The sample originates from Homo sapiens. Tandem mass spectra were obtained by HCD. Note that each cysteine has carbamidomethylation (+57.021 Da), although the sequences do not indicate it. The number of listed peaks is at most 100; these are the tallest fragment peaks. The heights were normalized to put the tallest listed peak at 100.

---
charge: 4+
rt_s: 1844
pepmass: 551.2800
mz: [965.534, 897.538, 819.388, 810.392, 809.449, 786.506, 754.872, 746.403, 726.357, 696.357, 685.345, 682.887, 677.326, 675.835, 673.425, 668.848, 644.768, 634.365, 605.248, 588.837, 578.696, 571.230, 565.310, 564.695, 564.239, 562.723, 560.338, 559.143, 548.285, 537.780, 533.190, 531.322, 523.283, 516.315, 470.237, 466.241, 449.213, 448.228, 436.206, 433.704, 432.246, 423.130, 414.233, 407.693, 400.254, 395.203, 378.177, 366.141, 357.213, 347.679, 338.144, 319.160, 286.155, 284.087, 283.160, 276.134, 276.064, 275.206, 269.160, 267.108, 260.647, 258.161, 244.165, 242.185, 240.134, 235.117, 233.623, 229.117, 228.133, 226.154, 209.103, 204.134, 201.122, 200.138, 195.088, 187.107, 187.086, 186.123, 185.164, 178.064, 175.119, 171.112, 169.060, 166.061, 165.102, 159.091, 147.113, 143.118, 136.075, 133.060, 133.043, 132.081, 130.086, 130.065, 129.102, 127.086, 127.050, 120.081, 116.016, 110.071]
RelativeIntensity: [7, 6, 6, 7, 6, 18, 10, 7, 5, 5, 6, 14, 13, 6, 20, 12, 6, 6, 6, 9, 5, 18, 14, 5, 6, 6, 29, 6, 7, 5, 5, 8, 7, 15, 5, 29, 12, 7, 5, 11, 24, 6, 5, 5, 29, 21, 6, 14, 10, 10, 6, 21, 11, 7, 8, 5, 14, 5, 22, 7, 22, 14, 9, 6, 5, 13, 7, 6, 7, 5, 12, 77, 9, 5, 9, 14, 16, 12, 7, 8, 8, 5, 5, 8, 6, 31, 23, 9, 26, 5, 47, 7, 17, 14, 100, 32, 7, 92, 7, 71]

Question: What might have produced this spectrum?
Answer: KEHAVEGDCDFQLLKLDGK
Estimated probability: 0.90

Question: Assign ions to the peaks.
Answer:
mz,ion
129.102,y1-H2O
120.081,imm(F)
204.134,y2
110.071,imm(H)
133.043,imm(C(cam))
466.241,b4
560.338,y5
432.246,y4
147.113,y1
395.203,b3
319.160,y3
673.425,y6
571.230,b10 2+
786.506,y7
130.086,y1-NH3
276.064,int DC
565.310,b5
187.107,y2-NH3
677.326,b6-NH3
449.213,b4-NH3
186.123,y2-H2O
668.848,y11 2+
209.103,int HA
433.704,b8 2+
357.213,int KLD
347.679,b6 2+
754.872,y13 2+
143.118,int AV-CO
588.837,y10 2+
201.122,int VE-CO
531.322,y9 2+
283.160,b5 2+
448.228,b4-H2O
267.108,int EH
548.285,b5-NH3
810.392,y14-H2O 2+
233.623,b4 2+
897.538,y8-NH3
338.144,int EHA
562.723,b10-NH3 2+
819.388,y14 2+
242.185,int LK
423.130,int CDF
644.768,b11 2+
378.177,b3-NH3
229.117,int VE
240.134,b2-H2O
171.112,int AV
414.233,y4-H2O
726.357,y12 2+
276.134,int FQ

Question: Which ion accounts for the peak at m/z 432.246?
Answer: The peak at m/z 432.246 is y4: the last 4 residues (LDGK), charge 1+.

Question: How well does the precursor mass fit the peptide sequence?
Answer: The calculated m/z comes out at 551.2769, for an error of +5.5 ppm.

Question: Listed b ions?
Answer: b3, b4, b5, b6, b8, b10 and b11.

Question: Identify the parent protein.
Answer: Alpha-2-HS-glycoprotein (AHSG, P02765), residues 106 to 124.